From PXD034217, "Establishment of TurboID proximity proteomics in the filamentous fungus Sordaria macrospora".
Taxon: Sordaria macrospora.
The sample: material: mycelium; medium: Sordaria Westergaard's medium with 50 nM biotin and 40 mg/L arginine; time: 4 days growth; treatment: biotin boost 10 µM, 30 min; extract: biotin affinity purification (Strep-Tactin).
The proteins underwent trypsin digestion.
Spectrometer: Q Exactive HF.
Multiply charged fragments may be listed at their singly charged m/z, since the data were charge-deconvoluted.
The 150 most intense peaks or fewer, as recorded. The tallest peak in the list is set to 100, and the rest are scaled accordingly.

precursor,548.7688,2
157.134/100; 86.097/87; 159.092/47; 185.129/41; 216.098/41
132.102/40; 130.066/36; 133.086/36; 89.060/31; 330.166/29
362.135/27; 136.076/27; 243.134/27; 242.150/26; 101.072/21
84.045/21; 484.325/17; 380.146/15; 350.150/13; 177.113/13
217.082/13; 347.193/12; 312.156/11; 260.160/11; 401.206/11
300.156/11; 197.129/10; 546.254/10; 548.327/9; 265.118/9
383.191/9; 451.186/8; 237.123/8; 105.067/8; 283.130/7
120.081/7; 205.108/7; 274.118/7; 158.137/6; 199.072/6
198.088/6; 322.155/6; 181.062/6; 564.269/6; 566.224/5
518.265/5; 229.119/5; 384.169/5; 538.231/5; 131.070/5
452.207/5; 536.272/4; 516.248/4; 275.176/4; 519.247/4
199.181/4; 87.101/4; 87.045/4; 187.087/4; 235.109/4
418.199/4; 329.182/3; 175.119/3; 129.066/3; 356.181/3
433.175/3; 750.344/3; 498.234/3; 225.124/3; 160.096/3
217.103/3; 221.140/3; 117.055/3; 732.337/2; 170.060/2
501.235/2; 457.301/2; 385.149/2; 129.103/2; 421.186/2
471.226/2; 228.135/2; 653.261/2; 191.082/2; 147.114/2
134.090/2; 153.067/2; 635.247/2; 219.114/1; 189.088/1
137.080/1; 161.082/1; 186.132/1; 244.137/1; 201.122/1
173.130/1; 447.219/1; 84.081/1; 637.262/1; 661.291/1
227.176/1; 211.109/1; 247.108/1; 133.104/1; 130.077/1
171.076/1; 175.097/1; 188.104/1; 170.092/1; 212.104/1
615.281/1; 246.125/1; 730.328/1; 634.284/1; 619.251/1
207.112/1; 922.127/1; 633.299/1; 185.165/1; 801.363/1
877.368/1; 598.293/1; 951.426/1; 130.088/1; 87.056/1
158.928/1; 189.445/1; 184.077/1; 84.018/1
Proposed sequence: ALDTYWSQL - firm, 99%
Molecular formula: C51H73N11O16 | Monoisotopic mass: 1095.5237 Da | Precursor error: -0.6 ppm | Intensity explained: 69% | Source protein: Pyruvate carboxylase (SMACR_05967, A0A8S8ZUM7) | Organism: Sordaria macrospora | Measured neutral mass: 1095.523 Da
Fragment matches: 157.134 is a2; 86.097 is L/I immonium; 159.092 is W immonium; 185.129 is b2; 216.098 is internal SQ; 132.102 is y1; 330.166 is y3-NH3; 362.135 is internal DTY-H2O; 136.076 is Y immonium; 243.134 is y2-NH3; 242.150 is y2-H2O; 101.072 is Q immonium; 84.045 is Q-NH3 immonium; 380.146 is internal DTY; 350.150 is internal YW; 217.082 is internal DT; 347.193 is y3; 260.160 is y2; 401.206 is b4; 300.156 is b3; 546.254 is b5-H2O; 265.118 is internal TY; 383.191 is b4-H2O; 237.123 is internal TY-CO; 274.118 is internal WS; 158.137 is a2 isotope; 199.072 is internal DT-H2O; 198.088 is internal SQ-H2O; 322.155 is internal YW-CO; 564.269 is b5; 566.224 is internal DTYW; 229.119 is internal LD; 538.231 is internal TYWS; 536.272 is a5; 516.248 is y4-NH3; 87.101 is L/I immonium isotope; 329.182 is y3-H2O; 750.344 is b6; 160.096 is W immonium isotope; 217.103 is internal SQ isotope; 732.337 is b6-H2O; 189.088 is internal DT-CO; 137.080 is Y immonium isotope; 186.132 is b2 isotope; 244.137 is y2-NH3 isotope; 201.122 is internal LD-CO; 247.108 is internal TY-H2O; 133.104 is y1 isotope; 188.104 is internal SQ-CO; 246.125 is internal WS-CO